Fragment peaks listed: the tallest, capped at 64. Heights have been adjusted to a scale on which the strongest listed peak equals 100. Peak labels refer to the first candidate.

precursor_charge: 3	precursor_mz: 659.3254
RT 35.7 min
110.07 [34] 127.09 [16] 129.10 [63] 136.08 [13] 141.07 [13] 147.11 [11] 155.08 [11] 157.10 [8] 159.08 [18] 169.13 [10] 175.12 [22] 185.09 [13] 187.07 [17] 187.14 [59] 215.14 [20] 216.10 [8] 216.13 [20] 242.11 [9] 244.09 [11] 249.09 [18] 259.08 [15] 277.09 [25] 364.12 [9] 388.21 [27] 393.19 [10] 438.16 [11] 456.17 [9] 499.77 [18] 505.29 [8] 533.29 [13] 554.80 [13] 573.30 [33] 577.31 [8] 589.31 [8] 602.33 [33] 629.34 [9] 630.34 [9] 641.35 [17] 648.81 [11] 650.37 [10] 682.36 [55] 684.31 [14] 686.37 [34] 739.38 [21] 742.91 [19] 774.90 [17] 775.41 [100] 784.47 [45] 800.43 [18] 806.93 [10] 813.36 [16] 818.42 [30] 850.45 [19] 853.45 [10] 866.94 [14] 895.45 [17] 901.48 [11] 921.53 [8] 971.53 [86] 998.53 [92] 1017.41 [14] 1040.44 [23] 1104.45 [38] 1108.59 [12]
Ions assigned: 175.12 y1, 577.31 y5, 775.41 y7, 388.21 y7^2+, 971.53 y9, 1108.59 y10, 554.80 y10^2+, 682.36 y13^2+, 739.38 y14^2+, 774.90 y15^2+, 818.42 y16^2+, 866.94 y17^2+, 895.45 y18^2+, 187.07 b2, 244.09 b3, 159.08 a2, 216.10 a3, 242.11 internal GPS, 393.19 internal PSAH, 589.31 internal PSAHPV, 110.07 imm H, 136.08 imm Y
Best hit: GEGPSANPSAHPVPTYAPAR
Match confidence: near certain
Calculated mass: 1974.9548 Da | Precursor error: -0.2 ppm | Intensity explained: 39% | Cleavages seen: 11 of 19 | Organism: Homo sapiens | Observed mass: 1974.954 Da | Stretches of unproven order: G1-E2, P8-A10, P12-V13, P14-T15, Y16-A19
Likely interfering peptide: M[Oxidation]ESQLSASKPTGGLPETAR (3+), giving 277.09 b2, 364.12 b3, 573.30 y5, 800.43 y8, 901.48 y9, 998.53 y10

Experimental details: This sample is of Homo sapiens origin. Recorded for this sample: material: bladder tissue; method: LC-MS/MS, Q Exactive HF. Fragmentation | HCD.